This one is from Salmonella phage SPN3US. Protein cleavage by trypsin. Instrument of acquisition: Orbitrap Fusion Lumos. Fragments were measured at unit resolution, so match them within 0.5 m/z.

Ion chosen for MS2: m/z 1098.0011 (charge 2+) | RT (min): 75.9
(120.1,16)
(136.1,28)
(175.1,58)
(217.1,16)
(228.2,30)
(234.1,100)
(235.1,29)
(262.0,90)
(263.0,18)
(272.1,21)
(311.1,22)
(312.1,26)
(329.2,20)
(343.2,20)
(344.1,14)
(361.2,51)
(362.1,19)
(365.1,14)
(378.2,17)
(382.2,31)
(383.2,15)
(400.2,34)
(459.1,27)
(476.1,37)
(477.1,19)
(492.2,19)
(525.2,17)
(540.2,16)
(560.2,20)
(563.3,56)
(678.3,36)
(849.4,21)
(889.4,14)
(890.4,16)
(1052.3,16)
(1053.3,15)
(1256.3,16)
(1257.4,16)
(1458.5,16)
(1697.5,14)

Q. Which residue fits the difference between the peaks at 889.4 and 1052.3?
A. The residue matching the gap of 162.9 is tyrosine (Y), residue mass 163.1.

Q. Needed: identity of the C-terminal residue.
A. R, arginine.

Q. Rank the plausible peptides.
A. NFVDYVNSGFYNNTTFHR
Estimated probability: 0.99

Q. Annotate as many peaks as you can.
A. 120.1 immonium F | 136.1 immonium Y | 175.1 y1 | 234.1 a2 | 262.0 b2 | 312.1 y2 | 343.2 b3-18 | 361.2 b3 | 459.1 b4-17 or y3 | 476.1 b4 | 560.2 y4 | 889.4 y7 | 1052.3 y8 | 1256.3 y10

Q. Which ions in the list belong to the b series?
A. b2, b3 and b4.

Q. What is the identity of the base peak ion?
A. Ion: a2. m/z: 234.1. Corresponds to the first 2 residues (NF), charge 1+, minus CO.

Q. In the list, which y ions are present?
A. y1, y2, y4, y7, y8 and y10.